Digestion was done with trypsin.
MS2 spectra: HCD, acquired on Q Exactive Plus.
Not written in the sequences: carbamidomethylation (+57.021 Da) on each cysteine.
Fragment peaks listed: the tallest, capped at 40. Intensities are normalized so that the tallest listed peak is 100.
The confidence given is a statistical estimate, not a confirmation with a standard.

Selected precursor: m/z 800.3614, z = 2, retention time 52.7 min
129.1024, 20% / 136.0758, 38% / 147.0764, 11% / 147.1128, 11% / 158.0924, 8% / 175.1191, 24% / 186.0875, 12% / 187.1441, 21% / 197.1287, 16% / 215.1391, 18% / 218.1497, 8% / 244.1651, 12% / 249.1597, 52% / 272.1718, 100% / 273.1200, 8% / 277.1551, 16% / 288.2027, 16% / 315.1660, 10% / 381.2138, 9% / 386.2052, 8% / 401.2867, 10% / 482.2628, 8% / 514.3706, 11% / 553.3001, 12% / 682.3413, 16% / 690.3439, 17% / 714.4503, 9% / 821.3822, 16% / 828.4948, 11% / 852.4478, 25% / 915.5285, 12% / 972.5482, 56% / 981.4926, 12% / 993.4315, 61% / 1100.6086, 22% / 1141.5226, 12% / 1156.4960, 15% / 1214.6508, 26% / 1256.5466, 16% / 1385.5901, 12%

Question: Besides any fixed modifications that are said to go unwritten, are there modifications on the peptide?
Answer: No modification to report.

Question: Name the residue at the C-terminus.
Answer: K = lysine.

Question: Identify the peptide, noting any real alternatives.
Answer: {"LTEDCEGLEATYAK": "confident, 99%"}

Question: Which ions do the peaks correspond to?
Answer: y1 147.11; y2 218.15; y3 381.21; y4 482.26; y5 553.30; y6 682.34; y8 852.45; y9 981.49; y10 1141.52; y11 1256.55; y12 1385.59; b2 215.14; y1-H2O 129.10; b2-H2O 197.13; a2 187.14; imm. Y 136.08
Likely co-fragmented peptide: ISNANQGSNAELILR (2+, m/z 800.43): y1 175.12; y2 288.20; b3 315.17; b4 386.21; y3 401.29; y4 514.37; y6 714.45; y7 828.49; y8 915.53; y9 972.55; y10 1100.61; y11 1214.65